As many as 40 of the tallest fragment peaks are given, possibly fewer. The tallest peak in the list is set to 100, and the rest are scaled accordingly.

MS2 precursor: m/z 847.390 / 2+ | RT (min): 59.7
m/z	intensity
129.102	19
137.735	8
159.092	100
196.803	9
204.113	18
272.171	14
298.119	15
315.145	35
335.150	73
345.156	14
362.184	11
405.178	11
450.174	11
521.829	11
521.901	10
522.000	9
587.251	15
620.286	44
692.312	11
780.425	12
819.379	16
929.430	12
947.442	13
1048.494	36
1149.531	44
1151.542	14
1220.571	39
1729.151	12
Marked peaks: 335.150 y2, 450.174 y3, 620.286 y5, 819.379 y7, 947.442 y8, 1048.494 y9, 1149.531 y10, 1220.571 y11, 345.156 b3, 929.430 y8-H2O, 315.145 int. WQ, 159.092 imm W
Match: SAWQATTQQAGLDC(cam)R picked at isotope +1
Match probability: 0.90
Mods: carbamidomethylation on C14
Formula: C69H109N23O25S
Monoisotopic mass: 1691.7686 Da
Measured neutral mass: 1692.765 Da (M+1 peak)

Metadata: Sample organism: Homo sapiens. Digestion enzyme: trypsin. These are HCD spectra.